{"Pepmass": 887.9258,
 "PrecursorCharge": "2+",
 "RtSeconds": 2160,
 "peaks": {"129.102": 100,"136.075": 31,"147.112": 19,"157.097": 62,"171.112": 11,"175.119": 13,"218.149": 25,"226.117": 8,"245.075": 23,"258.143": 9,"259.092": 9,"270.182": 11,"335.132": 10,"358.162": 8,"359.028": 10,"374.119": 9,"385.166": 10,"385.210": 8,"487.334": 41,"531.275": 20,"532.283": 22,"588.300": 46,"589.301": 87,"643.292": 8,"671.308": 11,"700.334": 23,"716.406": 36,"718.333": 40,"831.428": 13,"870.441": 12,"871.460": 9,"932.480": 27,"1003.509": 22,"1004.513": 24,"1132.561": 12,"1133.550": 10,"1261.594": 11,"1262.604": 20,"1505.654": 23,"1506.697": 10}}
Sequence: (carb)-LLDEEEATDNDLRAK
Estimated confidence: 99%
Alternatives: none
Protein's organism: Homo sapiens | Order not fixed by the main ion series: N10-D11, L12-R13
Ion assignments:
* 129.10 = a1
* 147.11 = y1
* 157.10 = b1
* 218.15 = y2
* 245.08 = int. DE
* 259.09 = int. EE
* 270.18 = b2
* 358.16 = int. LDE
* 374.12 = int. DEE
* 385.21 = b3
* 487.33 = y4
* 643.29 = b5
* 716.41 = y6
* 831.43 = y7
* 932.48 = y8
* 1003.51 = y9
* 1004.51 = y9 M+1
* 1132.56 = y10
* 1261.59 = y11
* 1505.65 = y13

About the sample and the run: Biological source: Homo sapiens. The protein sample was treated with trypsin for digestion. Fragmented by HCD.